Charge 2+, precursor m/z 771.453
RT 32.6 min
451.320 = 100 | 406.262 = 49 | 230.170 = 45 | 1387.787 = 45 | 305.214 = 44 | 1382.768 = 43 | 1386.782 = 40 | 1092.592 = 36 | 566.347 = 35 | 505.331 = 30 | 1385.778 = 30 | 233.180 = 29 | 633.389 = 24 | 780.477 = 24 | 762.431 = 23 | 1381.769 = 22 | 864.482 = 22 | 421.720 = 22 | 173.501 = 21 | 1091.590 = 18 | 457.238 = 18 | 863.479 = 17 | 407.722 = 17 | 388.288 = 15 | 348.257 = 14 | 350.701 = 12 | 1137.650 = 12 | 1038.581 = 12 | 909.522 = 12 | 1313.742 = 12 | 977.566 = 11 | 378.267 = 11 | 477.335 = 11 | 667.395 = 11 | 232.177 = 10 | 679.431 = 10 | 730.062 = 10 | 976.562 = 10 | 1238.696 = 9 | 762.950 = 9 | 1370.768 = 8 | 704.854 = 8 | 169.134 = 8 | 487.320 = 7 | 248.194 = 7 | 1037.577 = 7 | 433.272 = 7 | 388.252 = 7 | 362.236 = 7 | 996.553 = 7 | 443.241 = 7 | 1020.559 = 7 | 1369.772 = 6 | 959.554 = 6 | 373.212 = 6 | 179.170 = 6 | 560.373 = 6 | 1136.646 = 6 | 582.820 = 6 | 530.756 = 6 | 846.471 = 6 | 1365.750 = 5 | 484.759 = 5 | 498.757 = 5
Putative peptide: (+304.21)-TVQETIDK(+304.21), very high, 99%
Elemental formula: C55[13C]14H118N12[15N]4O22; Calculated mass: 1540.8958 Da; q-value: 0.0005; From protein: Golgin subfamily A member 4 (Golga4, Q5U4E6); Residues: 2047-2054; Precursor neutral mass: 1540.891 Da; Order not fixed by the main ion series: none
Peak annotations: whole tag (305.214); a1 (378.267); b1 (406.262); y1 (451.320); a2 (477.335); b2-H2O (487.320); b2 (505.331); y2 (566.347); b3 (633.389); y3 (679.431); b4 (762.431); y4 (780.477); b5 (863.479); y5 (909.522); b6 (976.562); b6 isotope (977.566); y6-NH3 (1020.559); y6 (1037.577); b7 (1091.590); y7 (1136.646)

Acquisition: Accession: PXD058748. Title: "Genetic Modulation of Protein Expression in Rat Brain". Sample from Rattus norvegicus. The sample: material: whole brain. Protease used: trypsin. Instrument: Orbitrap Fusion (fragmentation by HCD).